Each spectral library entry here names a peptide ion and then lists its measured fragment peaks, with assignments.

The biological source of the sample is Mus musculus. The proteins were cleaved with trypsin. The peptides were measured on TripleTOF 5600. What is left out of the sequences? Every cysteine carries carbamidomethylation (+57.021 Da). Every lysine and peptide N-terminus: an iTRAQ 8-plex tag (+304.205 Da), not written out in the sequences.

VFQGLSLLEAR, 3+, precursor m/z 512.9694
pk 141.099 15
pk 143.113 12
pk 145.101 8
pk 145.113 9
pk 147.110 17
pk 158.092 14 "y1-17"
pk 160.089 18
pk 165.104 8
pk 171.059 12
pk 173.131 9
pk 175.120 29 "y1"
pk 201.122 15 "int. LS"
pk 201.182 8
pk 219.194 7
pk 246.151 16 "y2"
pk 258.143 7 "int. GLS"
pk 276.132 8 "int. FQ"
pk 304.227 9
pk 305.204 12
pk 305.216 18
pk 305.219 10
pk 313.189 9
pk 333.167 7
pk 375.201 11 "y3"
pk 376.282 19 "a1"
pk 403.273 12
pk 404.280 100 "b1"
pk 404.302 17
pk 418.297 19
pk 471.259 12 "y4-17"
pk 488.279 28 "y4"
pk 523.354 15 "a2"
pk 531.371 8
pk 551.327 8
pk 551.348 21 "b2"
pk 601.367 21 "y5"
pk 679.403 12 "b3"
pk 688.397 46 "y6"
pk 736.425 22 "b4"
pk 858.506 32 "y8"
Assignment confidence: 0.99

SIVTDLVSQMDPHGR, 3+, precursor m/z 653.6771
pk 110.071 6 "immonium H"
pk 160.086 4
pk 175.117 7 "y1"
pk 201.182 5
pk 207.124 4 "int. PH-28"
pk 216.098 6 "int. SQ"
pk 219.194 5
pk 232.141 9 "y2"
pk 235.119 12 "int. PH"
pk 305.209 3 "tag ion"
pk 319.153 3
pk 323.217 3
pk 352.168 5 "y3-17"
pk 362.155 4
pk 369.199 7 "y3"
pk 374.231 16
pk 392.241 22 "b1"
pk 431.216 4
pk 449.222 7 "y4-17"
pk 451.316 4
pk 466.250 100 "y4"
pk 477.329 8 "a2"
pk 487.313 10 "b2-18"
pk 505.321 37 "b2"
pk 581.282 4 "y5"
pk 604.387 16
pk 604.404 6 "b3"
pk 687.427 4 "b4-18"
pk 705.439 4 "b4"
pk 712.314 7 "y6"
pk 802.455 4 "b5-18"
pk 819.466 5
pk 820.463 74 "b5"
pk 840.378 7 "y7"
pk 910.375 4 "y8-17"
pk 927.406 30 "y8"
pk 928.423 4
pk 933.549 14 "b6"
pk 1026.473 5 "y9"
pk 1032.620 4 "b7"
Assignment confidence: 0.99

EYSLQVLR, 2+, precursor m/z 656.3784
pk 136.077 25 "immonium Y"
pk 141.092 18
pk 147.109 19
pk 159.103 18
pk 160.087 72
pk 161.105 20
pk 175.118 54 "y1"
pk 201.184 49
pk 203.184 22
pk 219.195 22
pk 305.211 30 "tag ion"
pk 376.245 19
pk 418.297 18
pk 434.255 49 "b1"
pk 661.382 24
pk 666.334 20 "b3-18"
pk 715.450 29 "y6"
pk 756.446 32
pk 789.442 37
pk 790.463 18
pk 797.418 24
pk 827.464 30
pk 878.516 62 "y7"
pk 925.465 17
pk 925.482 22
pk 925.503 20 "b5"
pk 1007.525 87 "b6-17"
pk 1007.562 100
pk 1007.587 28
pk 1028.541 18
pk 1084.614 27
pk 1091.531 19
pk 1093.557 26
pk 1137.634 21 "b7"
pk 1147.634 16
pk 1153.632 27
pk 1165.638 24
pk 1167.663 38
pk 1171.648 30
pk 1312.688 24
Assignment confidence: 0.99